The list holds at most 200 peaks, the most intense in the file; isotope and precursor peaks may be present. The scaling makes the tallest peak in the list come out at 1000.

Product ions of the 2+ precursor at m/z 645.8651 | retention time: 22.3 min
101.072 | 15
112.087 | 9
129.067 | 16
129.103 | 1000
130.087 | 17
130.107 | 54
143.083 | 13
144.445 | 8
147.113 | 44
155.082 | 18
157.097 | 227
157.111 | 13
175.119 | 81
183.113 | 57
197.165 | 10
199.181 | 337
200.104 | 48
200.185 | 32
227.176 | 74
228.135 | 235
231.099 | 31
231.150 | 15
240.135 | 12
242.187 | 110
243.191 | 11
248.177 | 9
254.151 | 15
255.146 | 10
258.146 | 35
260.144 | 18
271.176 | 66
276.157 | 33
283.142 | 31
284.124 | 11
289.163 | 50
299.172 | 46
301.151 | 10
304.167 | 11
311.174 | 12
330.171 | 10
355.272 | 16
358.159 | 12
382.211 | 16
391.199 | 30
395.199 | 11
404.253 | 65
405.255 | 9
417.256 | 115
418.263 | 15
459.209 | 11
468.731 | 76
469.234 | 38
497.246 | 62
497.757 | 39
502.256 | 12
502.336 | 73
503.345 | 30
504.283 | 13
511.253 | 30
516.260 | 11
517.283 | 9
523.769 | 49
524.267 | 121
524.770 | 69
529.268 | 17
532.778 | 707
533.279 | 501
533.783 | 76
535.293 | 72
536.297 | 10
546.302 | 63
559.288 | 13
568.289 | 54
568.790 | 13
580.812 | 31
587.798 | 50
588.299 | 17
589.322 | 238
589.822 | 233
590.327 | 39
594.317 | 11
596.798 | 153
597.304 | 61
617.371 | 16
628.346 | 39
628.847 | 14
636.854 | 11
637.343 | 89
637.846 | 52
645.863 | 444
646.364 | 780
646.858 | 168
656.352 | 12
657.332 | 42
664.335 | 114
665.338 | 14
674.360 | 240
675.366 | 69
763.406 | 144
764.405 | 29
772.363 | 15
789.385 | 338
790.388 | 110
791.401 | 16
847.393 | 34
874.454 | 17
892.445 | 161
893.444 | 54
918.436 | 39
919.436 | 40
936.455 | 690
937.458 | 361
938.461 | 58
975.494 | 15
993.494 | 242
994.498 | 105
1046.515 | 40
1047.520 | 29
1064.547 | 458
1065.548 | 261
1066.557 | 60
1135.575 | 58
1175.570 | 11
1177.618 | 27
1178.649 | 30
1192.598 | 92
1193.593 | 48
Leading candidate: ILKFDQEKNR
Estimated probability: 0.99
Also possible: none
Theoretical neutral mass: 1289.7092 Da
Mass error: +5.0 ppm
Share of listed intensity explained: 57%
Bonds covered: 9 of 9
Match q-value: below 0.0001
Precursor neutral mass: 1289.716 Da
Residues whose order the peaks leave open: none
Fragment ions: 175.119 (y1), 289.163 (y2), 417.256 (y3), 546.302 (y4), 674.360 (y5), 789.385 (y6), 395.199 (y6++), 936.455 (y7), 468.731 (y7++), 1064.547 (y8), 532.778 (y8++), 1177.618 (y9), 589.322 (y9++), 227.176 (b2), 355.272 (b3), 502.336 (b4), 617.371 (b5), 529.268 (y4-NH3), 656.352 (y5-H2O), 657.332 (y5-NH3), 772.363 (y6-NH3), 918.436 (y7-H2O), 919.436 (y7-NH3), 523.769 (y8-H2O++), 524.267 (y8-NH3++), 580.812 (y9-NH3++), 199.181 (a2), 636.854 (p-H2O++), 637.343 (p-NH3++), 645.863 (p++), 240.135 (int. EK-H2O), 242.187 (int. LK), 258.146 (int. EK), 391.199 (int. KFD), 504.283 (int. LKFD), 101.072 (imm. Q), 112.087 (imm. R-NH3), 200.185 (a2 M+1), 243.191 (int. LK M+1), 418.263 (y3 M+1), 469.234 (y7++ M+1), 524.770 (y8-NH3++ M+1), 533.279 (y8++ M+1), 533.783 (y8++ M+2), 589.822 (y9++ M+1), 590.327 (y9++ M+2), 637.846 (p-NH3++ M+1), 675.366 (y5 M+1), 790.388 (y6 M+1), 937.458 (y7 M+1), 938.461 (y7 M+2), 1065.548 (y8 M+1), 1066.557 (y8 M+2)

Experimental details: Sample from Burkholderia sp. H5.7(2011). Conditions of this sample: strain: SRS-46; genome: SAMN08567954; material: cells; treatment: untreated (no uranium); dose: 0 µM uranium; time: 1 day; medium: 4 M medium with 0.04% yeast extract. Enzyme used for proteolysis: trypsin. MS instrument: Q Exactive.